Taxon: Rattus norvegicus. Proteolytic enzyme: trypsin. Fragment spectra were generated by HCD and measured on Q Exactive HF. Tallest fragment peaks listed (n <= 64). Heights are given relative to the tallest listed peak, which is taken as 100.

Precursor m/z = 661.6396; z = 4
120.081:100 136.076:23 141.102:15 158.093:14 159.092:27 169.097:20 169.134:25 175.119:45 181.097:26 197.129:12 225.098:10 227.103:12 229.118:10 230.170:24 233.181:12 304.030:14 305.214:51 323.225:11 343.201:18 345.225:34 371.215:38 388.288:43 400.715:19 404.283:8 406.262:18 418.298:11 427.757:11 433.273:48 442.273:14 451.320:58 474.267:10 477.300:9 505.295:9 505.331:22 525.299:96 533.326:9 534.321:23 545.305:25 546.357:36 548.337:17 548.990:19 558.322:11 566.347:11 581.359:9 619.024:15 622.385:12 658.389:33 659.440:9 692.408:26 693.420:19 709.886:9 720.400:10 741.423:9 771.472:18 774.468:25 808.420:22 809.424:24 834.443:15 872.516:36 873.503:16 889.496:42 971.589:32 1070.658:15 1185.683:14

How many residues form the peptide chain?
The peptide is 18 residues long.

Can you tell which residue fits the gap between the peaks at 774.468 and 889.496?
A residue mass of 115.027, that of aspartate (D), matches the observed gap of 115.028.

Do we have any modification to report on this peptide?
Yes, this peptide carries a TMTpro tag on the N-terminus and a TMTpro tag on K7.

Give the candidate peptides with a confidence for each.
#1 [+304.2071]-QLLDDHK[+304.2071]DVVTLLAEGLR (99%)

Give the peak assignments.
158.093 y1-17
175.119 y1
305.214 intact tag
345.225 y3
427.757 y8-18^2
433.273 b1
474.267 y4
525.299 b8^3
545.305 y5
546.357 b2
558.322 b9^3
658.389 y6
659.440 b3
771.472 y7
774.468 b4
872.516 y8
889.496 b5
971.589 y9
1070.658 y10
1185.683 y11

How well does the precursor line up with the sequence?
Compared with the calculated m/z (661.6386), the error amounts to +1.5 ppm.

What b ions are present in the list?
b1, b2, b3, b4, b5, b8 and b9.